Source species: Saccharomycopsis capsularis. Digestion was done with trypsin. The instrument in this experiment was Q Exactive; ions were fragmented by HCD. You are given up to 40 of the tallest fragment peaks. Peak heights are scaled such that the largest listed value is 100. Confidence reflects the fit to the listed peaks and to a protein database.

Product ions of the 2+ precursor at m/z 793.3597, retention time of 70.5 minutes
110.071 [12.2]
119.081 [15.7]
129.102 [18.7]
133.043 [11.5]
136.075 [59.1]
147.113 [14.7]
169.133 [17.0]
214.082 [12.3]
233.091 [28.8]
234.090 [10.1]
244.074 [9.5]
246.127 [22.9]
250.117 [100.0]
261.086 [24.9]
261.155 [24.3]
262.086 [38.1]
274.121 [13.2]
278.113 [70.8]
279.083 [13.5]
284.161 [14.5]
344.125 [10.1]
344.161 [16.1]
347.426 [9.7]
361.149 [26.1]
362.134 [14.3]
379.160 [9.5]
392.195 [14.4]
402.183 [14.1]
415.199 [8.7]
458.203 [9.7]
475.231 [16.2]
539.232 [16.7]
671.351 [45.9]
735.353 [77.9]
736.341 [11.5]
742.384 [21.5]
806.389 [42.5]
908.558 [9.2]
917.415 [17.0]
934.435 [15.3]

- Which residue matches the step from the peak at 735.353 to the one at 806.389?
  Gap 71.036: alanine (A), residue mass 71.037.

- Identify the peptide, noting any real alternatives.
  #1 NYTC(+57.02)LQAPVM(+15.99)MNK, 0.95
#2 NYTC(+57.02)LQAPVMM(+15.99)NK, 0.05

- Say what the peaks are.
  - 250.117: a2+
- 735.353: y6+
- 278.113: b2+
- 136.075: imm Y
- 671.351: y6-CH4SO+
- 806.389: y7+
- 262.086: int(TC(+57.02))
- 361.149: b3-H2O+
- 261.086: b2-NH3+
- 261.155: y2+
- 246.127: int(C(+57.02)L-CO)
- 129.102: y1-H2O+
- 917.415: y8-NH3+
- 539.232: y4+
- 475.231: y4-CH4SO+
- 344.161: int(PVM(+15.99))
- 934.435: y8+
- 147.113: y1+
- 392.195: y3+
- 362.134: b3-NH3+
- 279.083: int(M(+15.99)M)
- 274.121: int(C(+57.02)L)
- 133.043: imm C(cam)
- 736.341: y12++
- 234.090: int(TC(+57.02)-CO)
- 244.074: int(TC(+57.02)-H2O)
- 379.160: b3+
- 415.199: int(APVM(+15.99))

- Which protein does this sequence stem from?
  serine--tRNA ligase (DASC09_045240, A0AAV5QRX1, Saccharomycopsis crataegensis), residues 203 to 215.

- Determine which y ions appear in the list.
  y1, y2, y3, y4, y6, y7, y8 and y12.

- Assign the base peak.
  The peak at m/z 250.117 belongs to a2+, i.e. the first 2 residues (NY), charge 1+, minus CO.

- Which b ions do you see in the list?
  b2 and b3.